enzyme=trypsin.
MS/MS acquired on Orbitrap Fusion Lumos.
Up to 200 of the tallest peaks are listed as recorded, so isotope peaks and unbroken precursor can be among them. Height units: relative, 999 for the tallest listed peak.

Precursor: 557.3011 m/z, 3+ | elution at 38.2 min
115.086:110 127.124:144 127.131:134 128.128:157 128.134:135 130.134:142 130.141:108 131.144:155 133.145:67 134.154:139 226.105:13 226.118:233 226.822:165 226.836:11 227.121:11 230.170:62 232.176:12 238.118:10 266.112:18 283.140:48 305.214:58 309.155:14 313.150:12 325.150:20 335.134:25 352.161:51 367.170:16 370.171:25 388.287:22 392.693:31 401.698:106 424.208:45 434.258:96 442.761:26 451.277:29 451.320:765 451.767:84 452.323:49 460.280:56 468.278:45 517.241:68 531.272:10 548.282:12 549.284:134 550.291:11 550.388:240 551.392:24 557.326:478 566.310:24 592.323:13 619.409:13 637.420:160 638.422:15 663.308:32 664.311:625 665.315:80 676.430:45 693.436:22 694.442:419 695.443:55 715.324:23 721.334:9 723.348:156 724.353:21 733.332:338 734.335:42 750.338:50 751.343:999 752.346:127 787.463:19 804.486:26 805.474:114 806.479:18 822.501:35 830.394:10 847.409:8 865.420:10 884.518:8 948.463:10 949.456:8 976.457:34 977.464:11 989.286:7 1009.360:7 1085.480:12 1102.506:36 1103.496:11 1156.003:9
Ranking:
- (tmtpro)-EDDSPQGSVK(tmtpro): 99%
Mods: a TMTpro tag on the N-terminus and a TMTpro tag on K10
Molecular formula: C58[13C]14H118N14[15N]4O26
Error: -0.1 ppm
Matched intensity: 80%
Backbone bonds with an ion: 9 of 9
Neutral mass: 1668.881 Da
Assignments: tag reporter 127.124; tag reporter 127.131; tag reporter 128.128; tag reporter 128.134; tag reporter 130.134; tag reporter 130.141; tag reporter 131.144; tag reporter 133.145; tag reporter 134.154; int PQ 226.118; int PQ 13C 227.121; int PQG 283.140; intact tag 305.214; int SPQ 313.150; int SPQG 370.171; b1 434.258; y6-H2O^2+ 451.277; y1 451.320; y6-NH3^2+ 451.767; y1 13C 452.323; y6^2+ 460.280; b2-H2O 531.272; b2 549.284; b2 13C 550.291; y2 550.388; y2 13C 551.392; y3-H2O 619.409; y3 637.420; y3 13C 638.422; b3 664.311; b3 13C 665.315; y4-H2O 676.430; y4 694.442; y4 13C 695.443; a4 723.348; a4 13C 724.353; b4-H2O 733.332; b4-H2O 13C 734.335; b4 751.343; b4 13C 752.346; y5-H2O 804.486; y5-NH3 805.474; y5-NH3 13C 806.479; y5 822.501; a6 948.463; b6 976.457; b6 13C 977.464; b8-H2O 1102.506